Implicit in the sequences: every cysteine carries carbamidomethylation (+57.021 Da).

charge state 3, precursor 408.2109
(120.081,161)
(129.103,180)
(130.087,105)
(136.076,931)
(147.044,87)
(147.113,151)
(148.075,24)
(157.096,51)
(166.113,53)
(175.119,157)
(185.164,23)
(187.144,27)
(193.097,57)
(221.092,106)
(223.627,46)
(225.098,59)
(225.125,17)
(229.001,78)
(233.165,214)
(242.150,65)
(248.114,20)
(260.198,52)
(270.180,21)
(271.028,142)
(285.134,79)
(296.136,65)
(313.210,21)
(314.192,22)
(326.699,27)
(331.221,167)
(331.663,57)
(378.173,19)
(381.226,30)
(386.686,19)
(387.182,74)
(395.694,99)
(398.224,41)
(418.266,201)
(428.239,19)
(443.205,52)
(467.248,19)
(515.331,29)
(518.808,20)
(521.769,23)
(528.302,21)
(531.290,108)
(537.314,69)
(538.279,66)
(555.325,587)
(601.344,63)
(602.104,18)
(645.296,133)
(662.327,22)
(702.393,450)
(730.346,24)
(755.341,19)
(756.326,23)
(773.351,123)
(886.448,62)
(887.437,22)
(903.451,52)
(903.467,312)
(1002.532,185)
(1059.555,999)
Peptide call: YGVLQSEDRR
Match probability: 99%
Precursor mass error: +0.5 ppm
Matched intensity: 55%
Observed mass: 1221.611 Da
Order taken from the database: S6-E7
What each peak is:
(120.081,161) none
(129.103,180) int(GV-CO)
(130.087,105) none
(136.076,931) imm Y
(147.044,87) none
(147.113,151) none
(148.075,24) none
(157.096,51) int(GV)
(166.113,53) y2++
(175.119,157) y1
(185.164,23) none
(187.144,27) none
(193.097,57) a2
(221.092,106) b2
(223.627,46) y3++
(225.098,59) none
(225.125,17) none
(229.001,78) none
(233.165,214) none
(242.150,65) int(LQ)
(248.114,20) none
(260.198,52) none
(270.180,21) int(GVL)
(271.028,142) none
(285.134,79) none
(296.136,65) none
(313.210,21) y2-H2O
(314.192,22) y2-NH3
(326.699,27) none
(331.221,167) y2
(331.663,57) y5++
(378.173,19) none
(381.226,30) none
(386.686,19) y6-H2O++
(387.182,74) y6-NH3++
(395.694,99) y6++
(398.224,41) none
(418.266,201) none
(428.239,19) y3-H2O
(443.205,52) none
(467.248,19) none
(515.331,29) none
(518.808,20) none
(521.769,23) y9-NH3++
(528.302,21) none
(531.290,108) none
(537.314,69) none
(538.279,66) none
(555.325,587) none
(601.344,63) none
(602.104,18) none
(645.296,133) y5-NH3
(662.327,22) y5
(702.393,450) none
(730.346,24) none
(755.341,19) none
(756.326,23) none
(773.351,123) y6-NH3
(886.448,62) y7-NH3
(887.437,22) none
(903.451,52) none
(903.467,312) y7
(1002.532,185) y8
(1059.555,999) y9

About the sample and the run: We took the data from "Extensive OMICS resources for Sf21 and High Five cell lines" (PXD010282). Species in the dataset: Spodoptera frugiperda and Trichoplusia ni. Sample details: strain: High Five; material: cells; extract: tryptic peptides, high pH reversed-phase prefractionated; method: MaxQuant Andromeda peak list, HCD FTMS. Digest: trypsin. The software merged each recognised isotope cluster into one peak at charge 1.